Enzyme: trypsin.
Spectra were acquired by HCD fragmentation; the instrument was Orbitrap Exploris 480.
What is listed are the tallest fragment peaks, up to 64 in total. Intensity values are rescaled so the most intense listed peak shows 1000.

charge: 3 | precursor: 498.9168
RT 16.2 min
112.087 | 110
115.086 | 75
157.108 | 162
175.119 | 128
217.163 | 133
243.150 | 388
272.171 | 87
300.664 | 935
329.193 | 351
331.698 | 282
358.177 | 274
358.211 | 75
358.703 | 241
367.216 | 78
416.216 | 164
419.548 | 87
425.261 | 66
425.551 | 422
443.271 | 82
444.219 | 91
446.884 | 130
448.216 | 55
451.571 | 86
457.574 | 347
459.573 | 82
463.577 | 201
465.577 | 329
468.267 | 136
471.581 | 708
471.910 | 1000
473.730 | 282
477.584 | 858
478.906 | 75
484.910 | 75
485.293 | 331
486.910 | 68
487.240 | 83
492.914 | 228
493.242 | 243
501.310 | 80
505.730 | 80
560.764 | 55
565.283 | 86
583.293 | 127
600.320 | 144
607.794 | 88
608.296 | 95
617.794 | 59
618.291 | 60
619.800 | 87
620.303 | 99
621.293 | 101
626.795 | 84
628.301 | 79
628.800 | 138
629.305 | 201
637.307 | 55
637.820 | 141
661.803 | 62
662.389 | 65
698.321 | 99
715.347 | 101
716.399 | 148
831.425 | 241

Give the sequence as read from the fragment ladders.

The precursor ion at m/z 498.9168 carries charge 3+, so its neutral mass is 1493.729 Da.

y series, read from the C-terminus, starting from water plus a proton (19.018):
y1 175.119: +156.101 = R
y2 272.171: +97.052 = P
y3 329.193: +57.022 = G
y4 485.293: +156.100 = R
y5 600.320: +115.027 = D
y6 715.347: +115.027 = D
Spacing between the final y ion and MH+: 779.39 = a stretch of undetermined residues

What the steps support is <779.39>DDRGPR; they leave the rest open.

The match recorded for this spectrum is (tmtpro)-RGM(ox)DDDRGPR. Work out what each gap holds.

Gap 779.39 -> (tmtpro)-RGM(ox)D (779.392)
Its calculated mass is 1493.733 Da, and the precursor gives 1493.729.

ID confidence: 99%
Annotation: 112.087 immonium R-17, 157.108 y1-18, 175.119 y1, 243.150 y4^2+, 272.171 y2, 300.664 y5^2+, 329.193 y3, 358.177 y6^2+, 448.216 b5^2+, 468.267 y4-17, 477.584 precursor-64^3+, 485.293 y4, 492.914 precursor-18^3+, 493.242 precursor-17^3+, 501.310 b2-17, 505.730 b6^2+, 583.293 y5-17, 600.320 y5, 698.321 y6-17, 715.347 y6, 716.399 b4-64, 831.425 b5-64